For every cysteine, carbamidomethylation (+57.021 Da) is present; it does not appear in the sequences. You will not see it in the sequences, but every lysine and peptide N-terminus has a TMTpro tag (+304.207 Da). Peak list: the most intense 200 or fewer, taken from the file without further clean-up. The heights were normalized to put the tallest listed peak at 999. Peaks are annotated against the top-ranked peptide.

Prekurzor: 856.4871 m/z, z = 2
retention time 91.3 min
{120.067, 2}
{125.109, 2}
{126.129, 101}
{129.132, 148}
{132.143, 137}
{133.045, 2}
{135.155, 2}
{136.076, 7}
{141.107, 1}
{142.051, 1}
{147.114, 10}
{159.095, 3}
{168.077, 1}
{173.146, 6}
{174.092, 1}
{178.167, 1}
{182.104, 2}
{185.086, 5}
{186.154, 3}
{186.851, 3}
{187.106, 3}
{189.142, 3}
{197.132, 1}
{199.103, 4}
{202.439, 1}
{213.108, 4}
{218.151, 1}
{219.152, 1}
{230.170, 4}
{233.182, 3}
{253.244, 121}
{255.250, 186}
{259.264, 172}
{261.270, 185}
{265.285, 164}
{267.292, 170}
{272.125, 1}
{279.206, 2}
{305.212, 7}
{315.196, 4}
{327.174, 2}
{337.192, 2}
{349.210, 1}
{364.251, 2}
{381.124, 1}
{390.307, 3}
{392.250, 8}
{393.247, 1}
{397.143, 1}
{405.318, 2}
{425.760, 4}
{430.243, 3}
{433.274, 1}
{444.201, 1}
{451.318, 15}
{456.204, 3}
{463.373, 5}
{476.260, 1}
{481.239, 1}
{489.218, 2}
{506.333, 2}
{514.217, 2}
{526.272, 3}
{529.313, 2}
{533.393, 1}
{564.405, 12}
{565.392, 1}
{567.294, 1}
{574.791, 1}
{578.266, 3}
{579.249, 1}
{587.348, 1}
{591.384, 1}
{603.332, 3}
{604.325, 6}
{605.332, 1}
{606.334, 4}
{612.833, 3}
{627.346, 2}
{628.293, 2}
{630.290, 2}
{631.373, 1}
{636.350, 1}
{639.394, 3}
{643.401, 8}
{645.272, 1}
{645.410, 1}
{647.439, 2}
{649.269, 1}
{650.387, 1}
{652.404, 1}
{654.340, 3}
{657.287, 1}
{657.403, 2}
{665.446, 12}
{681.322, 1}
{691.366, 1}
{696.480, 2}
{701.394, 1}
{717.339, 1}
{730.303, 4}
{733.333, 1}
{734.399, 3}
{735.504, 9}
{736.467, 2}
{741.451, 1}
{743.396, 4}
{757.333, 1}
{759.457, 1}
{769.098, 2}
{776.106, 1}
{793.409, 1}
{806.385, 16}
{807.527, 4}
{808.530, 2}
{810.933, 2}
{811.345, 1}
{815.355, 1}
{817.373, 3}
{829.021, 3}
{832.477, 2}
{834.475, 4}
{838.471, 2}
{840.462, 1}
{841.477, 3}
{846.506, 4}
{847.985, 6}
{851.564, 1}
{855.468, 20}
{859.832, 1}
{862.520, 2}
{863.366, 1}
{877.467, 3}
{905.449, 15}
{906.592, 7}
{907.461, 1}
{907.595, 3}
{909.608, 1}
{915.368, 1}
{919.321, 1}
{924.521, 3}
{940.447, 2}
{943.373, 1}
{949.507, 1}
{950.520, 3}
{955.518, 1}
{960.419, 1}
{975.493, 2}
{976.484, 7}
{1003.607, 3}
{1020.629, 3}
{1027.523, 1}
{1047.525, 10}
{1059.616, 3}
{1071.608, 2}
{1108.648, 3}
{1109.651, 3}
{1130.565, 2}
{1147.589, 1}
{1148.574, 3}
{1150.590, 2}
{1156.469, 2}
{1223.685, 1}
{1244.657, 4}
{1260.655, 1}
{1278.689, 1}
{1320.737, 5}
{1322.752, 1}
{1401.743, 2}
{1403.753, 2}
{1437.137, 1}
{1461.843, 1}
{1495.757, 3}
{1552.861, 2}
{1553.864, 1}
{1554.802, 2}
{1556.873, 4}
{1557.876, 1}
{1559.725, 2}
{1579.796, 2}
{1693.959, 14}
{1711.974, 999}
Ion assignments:
mz,ion
451.318,y1 +K
564.405,y2 +L
665.446,y3 +T
807.527,y5 +AA
906.592,y6 +V
1108.648,y8 +SD
1223.685,y9 +D
1320.737,y10 +P
392.250,b1 +S
604.325,b3 +PD
691.366,b4 +S
806.385,b5 +D
905.449,b6 +V
976.484,b7 +A
1047.525,b8 +A
1148.574,b9 +T
647.439,y3-H2O
1003.607,y7-H2O
603.332,y9-H2O^2
1130.565,b9-H2O
364.251,a1
847.985,p-NH3^2
1711.974,p
305.212,cleaved tag
126.129,reporter
129.132,reporter
132.143,reporter
135.155,reporter
605.332,b3 iso1
808.530,y5 iso1
907.595,y6 iso1
1109.651,y8 iso1
Sequence: SPDSDVAATLK
Assignment confidence: 90%
PTMs: only the fixed ones
Calculated monoisotopic mass: 1710.9649 Da
Precursor error: -3.1 ppm
Backbone bonds with an ion: 10 of 10

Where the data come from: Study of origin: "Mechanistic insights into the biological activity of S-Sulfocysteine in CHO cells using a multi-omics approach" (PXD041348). The sample analysed here came from Cricetulus griseus. Conditions of this sample: run type: fraction series; strain: CHO-K1 GS; material: cells; extract: tryptic peptides, high pH reversed-phase fraction; fraction: fraction 2. Digestion enzyme: trypsin. Measured on timsTOF Pro.